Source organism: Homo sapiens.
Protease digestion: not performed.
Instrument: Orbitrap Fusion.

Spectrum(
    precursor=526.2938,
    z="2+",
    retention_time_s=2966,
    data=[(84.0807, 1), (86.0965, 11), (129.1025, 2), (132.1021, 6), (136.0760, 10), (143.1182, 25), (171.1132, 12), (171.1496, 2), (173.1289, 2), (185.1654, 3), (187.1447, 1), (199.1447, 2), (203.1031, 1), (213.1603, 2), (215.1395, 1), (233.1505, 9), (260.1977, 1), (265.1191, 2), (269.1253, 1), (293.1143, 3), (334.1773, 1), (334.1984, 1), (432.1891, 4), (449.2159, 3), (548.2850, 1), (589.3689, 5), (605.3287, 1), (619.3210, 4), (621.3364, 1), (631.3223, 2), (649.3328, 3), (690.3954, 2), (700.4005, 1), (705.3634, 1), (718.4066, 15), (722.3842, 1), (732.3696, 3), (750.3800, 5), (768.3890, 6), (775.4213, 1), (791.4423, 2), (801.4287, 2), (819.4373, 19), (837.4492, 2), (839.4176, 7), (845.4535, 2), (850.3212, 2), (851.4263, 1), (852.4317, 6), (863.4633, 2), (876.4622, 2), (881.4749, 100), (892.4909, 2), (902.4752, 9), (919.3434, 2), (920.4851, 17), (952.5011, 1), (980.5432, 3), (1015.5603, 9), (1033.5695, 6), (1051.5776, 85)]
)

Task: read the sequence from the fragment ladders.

The precursor appears at m/z 526.2938 with charge 2+; its neutral mass is 1050.573 Da.

y ladder as read from the C-terminus, with water plus a proton (19.018) as the base:
y1 132.1021: +113.0843 = L/I
y2 233.1505: +101.0484 = T
y3 334.1984: +101.0479 = T
y5 589.3689: +255.1705 = maybe R + V; order not shown
y6 718.4066: +129.0377 = E
y7 881.4749: +163.0683 = Y
y8 980.5432: +99.0683 = V
Spacing between the final y ion and MH+: 71.04 = A

The b ions, taken from the N-terminus, build up from a proton (1.007):
b2 171.1132: +170.1059 = maybe A + V, or G + L/I; order not shown
b3 334.1773: +163.0641 = Y
b5 619.3210: +285.1437 = maybe E + R, or V + W; order not shown
b7 819.4373: +200.1163 = maybe L/I + S, or T + V; order not shown
b8 920.4851: +101.0478 = T
MH+ - H2O - last b ion: 113.08 = L/I

b 619.3210 plus y 589.3689 differs from the neutral mass plus two protons by 156.10 = R
b 619.3210 plus y 334.1984 differs from the neutral mass plus two protons by 99.07 = V

Peptide: AVYERVTTI | calculated mass: 1050.571 Da. Caveat: nothing in these steps tells L from I.

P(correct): 99%
Annotation: imm L/I at 86.0965; y1 at 132.1021; imm Y at 136.0760; a2 at 143.1182; b2 at 171.1132; int TT at 203.1031; y2-H2O at 215.1395; y2 at 233.1505; int YE-CO at 265.1191; int YE at 293.1143; b3 at 334.1773; y3 at 334.1984; int YER at 449.2159; int VYER at 548.2850; y5 at 589.3689; b5 at 619.3210; y6-H2O at 700.4005; y6 at 718.4066; a7 at 791.4423; b7-H2O at 801.4287; b7 at 819.4373; y7-H2O at 863.4633; y7 at 881.4749; a8 at 892.4909; b8-H2O at 902.4752; b8 at 920.4851; y8 at 980.5432; parent at 1051.5776